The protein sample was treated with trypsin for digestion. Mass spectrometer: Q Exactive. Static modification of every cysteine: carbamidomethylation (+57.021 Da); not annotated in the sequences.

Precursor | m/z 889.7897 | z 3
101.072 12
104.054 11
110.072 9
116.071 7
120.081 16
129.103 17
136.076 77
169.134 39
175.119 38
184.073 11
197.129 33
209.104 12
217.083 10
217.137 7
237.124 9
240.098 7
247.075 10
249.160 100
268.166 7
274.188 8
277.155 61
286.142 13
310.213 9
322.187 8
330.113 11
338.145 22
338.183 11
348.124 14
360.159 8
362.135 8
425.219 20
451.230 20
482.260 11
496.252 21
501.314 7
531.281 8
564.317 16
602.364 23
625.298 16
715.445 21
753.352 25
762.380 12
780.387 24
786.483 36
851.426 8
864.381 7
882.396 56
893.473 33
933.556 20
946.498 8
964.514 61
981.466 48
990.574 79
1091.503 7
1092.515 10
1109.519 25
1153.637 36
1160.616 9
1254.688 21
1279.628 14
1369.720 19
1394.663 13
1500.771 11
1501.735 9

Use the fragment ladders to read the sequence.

Precursor at m/z 889.7897 and 3+, hence neutral mass 2666.347 Da.

y fragments, read from the C-terminus, starting with one water and one proton (19.018):
y1 175.119: +156.101 = R
y2 338.183: +163.064 = Y
y3 425.219: +87.036 = S
y4 496.252: +71.033 = A
y5 625.298: +129.046 = E
y6 753.352: +128.054 = Q
y7 882.396: +129.044 = E
y8 981.466: +99.070 = V
y9 1109.519: +128.053 = Q
y11 1279.628: +170.109 = possibly A + V, or G + L/I (order not shown)
y12 1394.663: +115.035 = D
Subtract the last y ion from the whole peptide (MH+): 1272.69 = an unread stretch

b series (read from the N-terminus; start 1.007, a proton):
b2 209.104: +208.097 = possibly A + H (order not shown)
b3 338.145: +129.041 = E
b4 451.230: +113.085 = L/I
b5 564.317: +113.087 = L/I
b7 780.387: +216.070 = possibly D + T, or E + S (order not shown)
b8 893.473: +113.086 = L/I
b9 964.514: +71.041 = A
b11 1160.616: +196.102 = possibly P + V (order not shown)

Given the precursor mass, the b ion at 1160.616 and the y ion at 1394.663 break bonds that are 113.08 apart: L/I

Sequence with mass gaps: (208.097 Da)ELL(216.070 Da)LA(196.102 Da)LD(170.109 Da)QVEQEASYR. L is written for L/I.

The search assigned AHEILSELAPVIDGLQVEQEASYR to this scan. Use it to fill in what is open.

AH accounts for the 208.097 gap (calc. 208.096).
SE accounts for the 216.070 gap (calc. 216.075).
PV accounts for the 196.102 gap (calc. 196.121).
GL accounts for the 170.109 gap (calc. 170.106).
The peptide's calculated mass is 2666.355 Da.

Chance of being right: 99%
Peak identities:
- imm Y, 136.076
- b9, 964.514
- y7, 882.396
- y8, 981.466
- int(PV-CO), 169.134
- y1, 175.119
- int(PV), 197.129
- b8, 893.473
- y9, 1109.519
- y6, 753.352
- b7, 780.387
- b3, 338.145
- y4, 496.252
- y3, 425.219
- b4, 451.230
- b5, 564.317
- y5, 625.298
- y11, 1279.628
- int(IDG), 286.142
- y12, 1394.663
- imm Q, 101.072
- b2, 209.104
- b7-H2O, 762.380
- int(PVIDG), 482.260
- y2, 338.183
- int(SE), 217.083
- y9-NH3, 1092.515
- imm H, 110.072
- b11, 1160.616
- int(PVI), 310.213
- b9-H2O, 946.498
- b10(2+), 531.281
- y9-H2O, 1091.503
- y7-H2O, 864.381
- int(APV), 268.166